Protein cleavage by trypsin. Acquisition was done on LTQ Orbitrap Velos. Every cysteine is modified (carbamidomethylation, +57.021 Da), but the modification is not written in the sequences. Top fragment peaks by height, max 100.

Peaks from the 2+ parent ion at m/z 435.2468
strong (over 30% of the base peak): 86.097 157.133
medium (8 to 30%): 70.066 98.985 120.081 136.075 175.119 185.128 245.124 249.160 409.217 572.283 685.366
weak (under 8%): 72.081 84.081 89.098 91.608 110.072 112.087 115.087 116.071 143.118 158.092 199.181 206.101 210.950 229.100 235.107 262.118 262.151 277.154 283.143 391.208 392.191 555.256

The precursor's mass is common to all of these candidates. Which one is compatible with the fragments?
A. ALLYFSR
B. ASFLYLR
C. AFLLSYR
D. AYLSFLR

A
Matched b and y fragment ions: 6 for A, 1 for B, 1 for C and 2 for D.

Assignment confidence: confident, 99%
Peak annotations:
* 86.097 = Imm-L/I
* 112.087 = Imm-R-17
* 120.081 = Imm-F
* 136.075 = Imm-Y
* 157.133 = a2
* 158.092 = y1-17
* 175.119 = y1
* 185.128 = b2
* 235.107 = int. FS
* 245.124 = y2-17
* 249.160 = int. LY-28
* 262.151 = y2
* 277.154 = int. LY
* 391.208 = y3-18
* 392.191 = y3-17
* 409.217 = y3
* 555.256 = y4-17
* 572.283 = y4
* 685.366 = y5